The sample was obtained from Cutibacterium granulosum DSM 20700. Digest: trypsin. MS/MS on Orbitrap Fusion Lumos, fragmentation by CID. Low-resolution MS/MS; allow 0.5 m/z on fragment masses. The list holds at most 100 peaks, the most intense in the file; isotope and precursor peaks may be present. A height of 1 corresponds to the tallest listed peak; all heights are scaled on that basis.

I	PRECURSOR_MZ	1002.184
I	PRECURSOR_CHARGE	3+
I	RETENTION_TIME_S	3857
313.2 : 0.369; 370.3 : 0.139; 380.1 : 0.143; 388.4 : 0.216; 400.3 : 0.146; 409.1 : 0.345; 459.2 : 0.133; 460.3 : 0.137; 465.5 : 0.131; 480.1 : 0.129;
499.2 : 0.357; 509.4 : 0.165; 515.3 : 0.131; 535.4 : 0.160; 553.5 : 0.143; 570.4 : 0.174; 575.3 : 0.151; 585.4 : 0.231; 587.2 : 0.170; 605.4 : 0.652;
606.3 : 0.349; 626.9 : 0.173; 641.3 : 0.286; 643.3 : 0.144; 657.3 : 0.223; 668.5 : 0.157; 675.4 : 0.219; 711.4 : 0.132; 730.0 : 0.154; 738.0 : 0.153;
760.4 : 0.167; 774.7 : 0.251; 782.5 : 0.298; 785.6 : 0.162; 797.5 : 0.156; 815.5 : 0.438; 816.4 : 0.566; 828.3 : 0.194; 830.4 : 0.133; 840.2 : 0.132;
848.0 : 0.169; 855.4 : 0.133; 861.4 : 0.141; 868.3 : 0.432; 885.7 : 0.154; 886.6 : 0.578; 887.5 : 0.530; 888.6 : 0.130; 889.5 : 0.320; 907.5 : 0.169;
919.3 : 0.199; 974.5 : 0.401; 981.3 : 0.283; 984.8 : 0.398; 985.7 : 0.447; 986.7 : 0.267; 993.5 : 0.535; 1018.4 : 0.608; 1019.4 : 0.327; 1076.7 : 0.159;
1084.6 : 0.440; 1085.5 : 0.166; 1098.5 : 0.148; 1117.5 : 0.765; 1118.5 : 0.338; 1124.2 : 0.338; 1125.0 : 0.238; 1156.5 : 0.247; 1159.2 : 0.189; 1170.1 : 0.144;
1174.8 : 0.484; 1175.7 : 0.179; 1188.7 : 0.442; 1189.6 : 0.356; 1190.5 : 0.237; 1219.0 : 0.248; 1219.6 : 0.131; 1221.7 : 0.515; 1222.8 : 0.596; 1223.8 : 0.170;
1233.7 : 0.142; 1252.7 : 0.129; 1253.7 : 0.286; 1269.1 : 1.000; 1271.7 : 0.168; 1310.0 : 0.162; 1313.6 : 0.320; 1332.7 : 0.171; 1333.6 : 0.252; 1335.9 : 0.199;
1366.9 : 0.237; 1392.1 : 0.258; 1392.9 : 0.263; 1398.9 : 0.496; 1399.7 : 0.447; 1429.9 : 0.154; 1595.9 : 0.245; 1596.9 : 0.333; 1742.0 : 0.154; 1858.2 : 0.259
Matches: {"AVGLQTSTGGGDLLGGGPTLPHEVTWDQIK": "good, 90%"}
Modified residues: none | Observed mass: 3003.530 Da | Order taken from the database: A1-L4, G10-D12, P18-L20, P21-H22, V24-D27, Q28-I29
Marked peaks:
* 388.4 = y3
* 889.5 = y7
* 1018.4 = y8
* 1252.7 = y10
* 782.5 = y13++
* 868.3 = y16++
* 981.3 = y18++
* 1124.2 = y22++
* 1174.8 = y23++
* 1269.1 = y25++
* 1332.7 = y26++
* 570.4 = b6
* 657.3 = b7
* 815.5 = b9
* 1429.9 = b29++
* 370.3 = y3-H2O
* 797.5 = b9-H2O
* 855.4 = b10-NH3
* 1253.7 = b14-NH3
* 1019.4 = y8 isotope